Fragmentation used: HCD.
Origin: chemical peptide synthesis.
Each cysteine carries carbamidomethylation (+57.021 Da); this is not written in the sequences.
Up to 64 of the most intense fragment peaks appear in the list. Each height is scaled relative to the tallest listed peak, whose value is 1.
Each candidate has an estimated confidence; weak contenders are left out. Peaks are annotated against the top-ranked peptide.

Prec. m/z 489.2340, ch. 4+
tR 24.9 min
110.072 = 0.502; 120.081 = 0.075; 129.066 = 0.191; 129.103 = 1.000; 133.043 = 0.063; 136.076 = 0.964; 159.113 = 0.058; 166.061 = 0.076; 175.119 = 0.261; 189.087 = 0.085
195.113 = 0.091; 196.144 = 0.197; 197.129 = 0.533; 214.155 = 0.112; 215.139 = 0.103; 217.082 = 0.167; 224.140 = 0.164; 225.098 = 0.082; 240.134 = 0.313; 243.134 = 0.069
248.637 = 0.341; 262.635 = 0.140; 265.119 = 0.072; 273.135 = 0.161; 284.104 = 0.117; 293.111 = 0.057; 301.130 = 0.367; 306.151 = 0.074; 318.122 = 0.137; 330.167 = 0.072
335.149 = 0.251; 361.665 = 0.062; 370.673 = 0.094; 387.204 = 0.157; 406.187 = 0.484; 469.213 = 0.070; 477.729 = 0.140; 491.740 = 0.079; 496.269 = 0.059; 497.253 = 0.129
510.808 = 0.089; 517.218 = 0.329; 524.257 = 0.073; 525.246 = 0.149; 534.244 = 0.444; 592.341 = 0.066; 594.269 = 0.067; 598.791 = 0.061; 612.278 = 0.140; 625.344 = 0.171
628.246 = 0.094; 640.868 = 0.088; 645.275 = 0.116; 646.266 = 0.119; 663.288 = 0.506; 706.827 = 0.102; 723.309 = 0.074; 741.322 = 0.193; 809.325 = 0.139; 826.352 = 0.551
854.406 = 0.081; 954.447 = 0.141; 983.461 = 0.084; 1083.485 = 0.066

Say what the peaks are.
110.072 imm. H
133.043 imm. C(cam)
136.076 imm. Y
175.119 y1
189.087 SE-28 internal
214.155 a2
215.139 EL-28 internal
217.082 SE internal
224.140 b2-18
225.098 HS internal
243.134 EL internal
262.635 b4-18^2
265.119 YE-28 internal
273.135 YH-28 internal
293.111 YE internal
301.130 YH internal
306.151 b5-18^2
318.122 y2-17
330.167 SEL internal
335.149 y2
370.673 b6-18^2
387.204 b3-18
406.187 y3
469.213 y7-17^2
477.729 y7^2
491.740 b8-18^2
517.218 y4-17
524.257 b4-18
525.246 b4-17
534.244 y4
598.791 y9^2
612.278 b5-17
645.275 y5-18
646.266 y5-17
663.288 y5
706.827 y11^2
741.322 b6-17
809.325 y6-17
826.352 y6
854.406 b7-17
954.447 y7
1083.485 y8

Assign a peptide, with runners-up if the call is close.
QIYHSELEKYEQACR
P(correct): 99%

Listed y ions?
y1, y2, y3, y4, y5, y6, y7, y8, y9 and y11.

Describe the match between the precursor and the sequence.
The m/z calculates to 489.2335, so the error is +0.9 ppm.